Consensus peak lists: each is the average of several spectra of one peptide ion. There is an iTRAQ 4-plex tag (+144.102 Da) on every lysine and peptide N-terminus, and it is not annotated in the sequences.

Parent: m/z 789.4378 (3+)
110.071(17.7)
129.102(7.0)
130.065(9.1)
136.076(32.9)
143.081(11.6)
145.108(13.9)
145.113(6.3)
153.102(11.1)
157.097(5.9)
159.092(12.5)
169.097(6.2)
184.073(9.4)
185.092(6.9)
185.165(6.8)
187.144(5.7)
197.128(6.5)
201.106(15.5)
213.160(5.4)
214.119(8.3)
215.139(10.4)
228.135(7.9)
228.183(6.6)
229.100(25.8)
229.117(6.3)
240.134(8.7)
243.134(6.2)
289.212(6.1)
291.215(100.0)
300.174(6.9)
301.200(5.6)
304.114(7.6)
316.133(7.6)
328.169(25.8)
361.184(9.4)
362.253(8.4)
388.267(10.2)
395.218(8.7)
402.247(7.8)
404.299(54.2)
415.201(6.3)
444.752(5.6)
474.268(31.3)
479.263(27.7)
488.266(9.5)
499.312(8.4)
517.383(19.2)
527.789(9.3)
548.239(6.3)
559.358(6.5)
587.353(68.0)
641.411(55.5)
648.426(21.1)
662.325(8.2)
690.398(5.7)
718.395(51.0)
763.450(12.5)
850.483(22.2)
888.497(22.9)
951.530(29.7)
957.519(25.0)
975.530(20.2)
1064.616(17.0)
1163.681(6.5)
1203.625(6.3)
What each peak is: cleaved tag at 145.11, internal-SP-CO at 157.10, internal-SP at 185.09, internal-VI-CO at 185.17, internal-IT-CO at 187.14, internal-IT-H2O at 197.13, internal-PM-CO at 201.11, internal-VI at 213.16, internal-IT at 215.14, internal-PM at 229.10, y1 at 291.22, internal-TSD at 304.11, internal-SPM at 316.13, internal-PMV at 328.17, b2 at 361.18, y2 at 404.30, internal-VSPM at 415.20, b3 at 474.27, y3 at 517.38, a4 at 559.36, b4 at 587.35, y4 at 648.43, a5 at 690.40, b5 at 718.40, y5 at 763.45, y6 at 850.48, b7 at 888.50, y7 at 951.53, b8-H2O at 957.52, b8 at 975.53, y8 at 1064.62, y9 at 1163.68, b10 at 1203.63
Match: ESILMAVSPMVITSDMLIK (near certain)
Calculated monoisotopic mass: 2365.2914 Da
Explained intensity: 66%
Bond coverage: 15 of 18

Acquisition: Sample: Plasmodium falciparum. MS2 fragmentation method: HCD.